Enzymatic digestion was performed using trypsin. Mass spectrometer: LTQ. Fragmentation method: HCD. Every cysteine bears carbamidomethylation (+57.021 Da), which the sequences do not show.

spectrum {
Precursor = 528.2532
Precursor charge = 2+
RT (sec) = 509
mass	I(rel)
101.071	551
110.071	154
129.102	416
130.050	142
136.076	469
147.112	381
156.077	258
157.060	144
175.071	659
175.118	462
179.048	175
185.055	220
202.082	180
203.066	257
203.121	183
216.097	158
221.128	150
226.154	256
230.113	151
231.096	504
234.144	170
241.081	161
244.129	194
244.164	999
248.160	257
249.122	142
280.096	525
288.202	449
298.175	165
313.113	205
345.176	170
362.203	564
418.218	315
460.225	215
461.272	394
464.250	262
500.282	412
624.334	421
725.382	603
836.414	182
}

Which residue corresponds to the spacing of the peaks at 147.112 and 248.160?
Observed difference: 101.048. Matching residue: threonine (T). Residue mass: 101.048.

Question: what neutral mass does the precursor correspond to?
First m/z − 1.00728, then × 2: 1054.492 Da.

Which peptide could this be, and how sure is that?
DSQTYVNTK
Assignment confidence: almost certain

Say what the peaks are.
y1 147.112 | y2 248.160 | y3 362.203 | y4 461.272 | y5 624.334 | y6 725.382 | b2 203.066 | y1-H2O 129.102 | y3-NH3 345.176 | y7-NH3 836.414 | y7-H2O(2+) 418.218 | b2-H2O 185.055 | b3-H2O 313.113 | a2 175.071 | internal-SQ 216.097 | internal-QT 230.113 | imm. Q 101.071 | imm. Y 136.076

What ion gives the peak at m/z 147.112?
The signal at m/z 147.112 corresponds to y1, namely the last residue (K), charge 1+.

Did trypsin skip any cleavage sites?
No missed sites.

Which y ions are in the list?
y1, y2, y3, y4, y5 and y6.